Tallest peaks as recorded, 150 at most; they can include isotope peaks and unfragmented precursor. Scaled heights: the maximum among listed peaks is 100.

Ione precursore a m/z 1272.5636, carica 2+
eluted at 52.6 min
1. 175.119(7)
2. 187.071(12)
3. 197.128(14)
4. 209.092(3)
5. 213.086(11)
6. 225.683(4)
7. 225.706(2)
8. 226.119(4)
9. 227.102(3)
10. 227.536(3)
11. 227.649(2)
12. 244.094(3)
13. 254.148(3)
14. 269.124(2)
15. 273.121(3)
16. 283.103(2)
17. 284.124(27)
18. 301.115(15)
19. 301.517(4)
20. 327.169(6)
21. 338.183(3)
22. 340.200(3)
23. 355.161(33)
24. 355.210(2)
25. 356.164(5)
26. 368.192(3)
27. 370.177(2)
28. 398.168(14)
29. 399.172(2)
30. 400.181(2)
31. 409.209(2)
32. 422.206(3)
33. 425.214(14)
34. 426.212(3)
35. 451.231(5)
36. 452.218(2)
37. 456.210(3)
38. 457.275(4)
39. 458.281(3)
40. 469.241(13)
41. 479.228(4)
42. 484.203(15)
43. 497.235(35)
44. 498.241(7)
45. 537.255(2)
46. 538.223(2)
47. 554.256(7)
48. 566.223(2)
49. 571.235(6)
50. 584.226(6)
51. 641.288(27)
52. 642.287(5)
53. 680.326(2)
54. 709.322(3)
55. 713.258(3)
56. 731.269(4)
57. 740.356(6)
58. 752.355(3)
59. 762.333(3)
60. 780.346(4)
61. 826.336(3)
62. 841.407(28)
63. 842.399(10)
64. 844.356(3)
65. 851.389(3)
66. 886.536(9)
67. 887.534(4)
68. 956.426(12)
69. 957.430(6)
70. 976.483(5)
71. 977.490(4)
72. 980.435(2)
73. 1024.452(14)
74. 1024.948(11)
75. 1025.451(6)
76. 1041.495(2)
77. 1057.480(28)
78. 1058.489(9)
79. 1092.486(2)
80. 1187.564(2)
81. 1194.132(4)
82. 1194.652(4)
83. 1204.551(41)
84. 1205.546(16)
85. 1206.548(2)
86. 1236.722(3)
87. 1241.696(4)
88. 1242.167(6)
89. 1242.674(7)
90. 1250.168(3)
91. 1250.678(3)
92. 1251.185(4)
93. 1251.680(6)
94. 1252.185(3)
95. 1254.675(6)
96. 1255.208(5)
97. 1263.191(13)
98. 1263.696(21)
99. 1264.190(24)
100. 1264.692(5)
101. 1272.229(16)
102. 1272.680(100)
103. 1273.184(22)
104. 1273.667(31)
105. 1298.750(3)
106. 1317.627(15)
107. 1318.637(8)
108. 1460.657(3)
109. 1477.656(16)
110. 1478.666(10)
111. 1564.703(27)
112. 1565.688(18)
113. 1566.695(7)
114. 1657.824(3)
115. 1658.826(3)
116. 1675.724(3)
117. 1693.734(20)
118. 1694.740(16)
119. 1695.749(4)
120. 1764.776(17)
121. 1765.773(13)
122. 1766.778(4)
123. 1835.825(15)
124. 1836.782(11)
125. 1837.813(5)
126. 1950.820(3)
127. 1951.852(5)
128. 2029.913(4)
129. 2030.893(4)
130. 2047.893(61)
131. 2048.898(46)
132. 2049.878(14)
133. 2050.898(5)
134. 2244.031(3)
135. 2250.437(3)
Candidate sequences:
  GGGEPVPDAAESC[+57.0215]IFTDTVSESYR: 99%
Modified residues: carbamidomethylation on C13; Formula: C107H162N28O42S; Calculated monoisotopic mass: 2543.1122 Da; Matched intensity: 60%; Cleavages seen: 20 of 23; Protein match: ABC transporter substrate-binding protein (OGH68_06925, A0ABY6I2M3); Organism: Streptomyces peucetius
Fragment matches:
175.119 y1
338.183 y2
425.214 y3
554.256 y4
641.288 y5
740.356 y6
841.407 y7
956.426 y8
1057.480 y9
1204.551 y10
1317.627 y11
1477.656 y12
1564.703 y13
1693.734 y14
1764.776 y15
1835.825 y16
1950.820 y17
2047.893 y18
1024.452 y18²⁺
2244.031 y20
301.115 b4
398.168 b5
497.235 b6
709.322 b8
780.346 b9
851.389 b10
980.435 b11
1460.657 y12-NH3
1675.724 y14-H2O
283.103 b4-H2O
479.228 b6-H2O
762.333 b9-H2O
273.121 a4
469.241 a6
752.355 a9
187.071 internal GE
197.128 internal PV
209.092 internal EP-H2O
213.086 internal PD
227.102 internal EP
244.094 internal GGE
284.124 internal GEP
355.161 internal PDAA
409.209 internal PVPD
484.203 internal PDAAE
571.235 internal PDAAES
356.164 internal PDAA+i
399.172 b5+i
498.241 b6+i
642.287 y5+i
957.430 y8+i
1024.948 y18²⁺+i
1025.451 y18²⁺+2i
1058.489 y9+i
1205.546 y10+i
1206.548 y10+2i
1318.637 y11+i
1478.666 y12+i
1694.740 y14+i
1695.749 y14+2i
1765.773 y15+i
1766.778 y15+2i
2048.898 y18+i

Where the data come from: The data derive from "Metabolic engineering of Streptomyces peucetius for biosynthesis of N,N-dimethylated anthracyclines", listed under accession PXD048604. This one is from Streptomyces peucetius subsp. caesius. Digestion protease: trypsin. Spectra were recorded on Q Exactive HF using HCD fragmentation.